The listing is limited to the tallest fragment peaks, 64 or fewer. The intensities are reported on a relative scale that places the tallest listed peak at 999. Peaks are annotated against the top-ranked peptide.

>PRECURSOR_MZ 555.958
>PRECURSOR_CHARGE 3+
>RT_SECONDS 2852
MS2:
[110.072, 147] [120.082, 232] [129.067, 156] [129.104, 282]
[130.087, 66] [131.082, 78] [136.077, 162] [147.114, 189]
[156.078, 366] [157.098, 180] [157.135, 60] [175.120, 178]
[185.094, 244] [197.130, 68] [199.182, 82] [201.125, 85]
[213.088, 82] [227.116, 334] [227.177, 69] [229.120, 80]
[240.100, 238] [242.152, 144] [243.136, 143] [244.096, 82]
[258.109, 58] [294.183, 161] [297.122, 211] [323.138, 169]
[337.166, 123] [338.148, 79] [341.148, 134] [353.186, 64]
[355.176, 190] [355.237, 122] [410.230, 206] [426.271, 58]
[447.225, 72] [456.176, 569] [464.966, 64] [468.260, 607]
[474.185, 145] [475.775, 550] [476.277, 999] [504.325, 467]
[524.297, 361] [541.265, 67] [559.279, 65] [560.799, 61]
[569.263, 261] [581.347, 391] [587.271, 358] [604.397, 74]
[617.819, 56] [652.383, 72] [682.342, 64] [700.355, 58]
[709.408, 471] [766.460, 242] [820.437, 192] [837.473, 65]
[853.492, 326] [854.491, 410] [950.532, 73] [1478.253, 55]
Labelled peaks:
110.072: imm(H)
156.078: y1+
213.088: b2-H2O+
227.116: y2+
242.152: int. GAL
337.166: y3-H2O+
338.148: y3-NH3+
341.148: b3-H2O+
355.176: y3+
355.237: int. LLQ
456.176: b4-H2O+
468.260: y4+
474.185: b4+
559.279: a5+
569.263: b5-H2O+
581.347: y5+
587.271: b5+
652.383: y6+
682.342: b6-H2O+
700.355: b6+
709.408: y7+
820.437: y8-NH3+
837.473: y8+
Likeliest peptide: ETQDLIEQGALLQAH
Certainty: 99%
Modifications: none
Calculated monoisotopic mass: 1664.8370 Da
Share of listed intensity explained: 40%
Bond coverage: 11 of 14
Protein: Exocyst complex component 3 (EXOC3, O60645)
Species: Homo sapiens
Observed mass: 1664.852 Da
Stretches of unproven order: E1-D4

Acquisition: The sample analysed here came from Homo sapiens. Acquired with HCD fragmentation.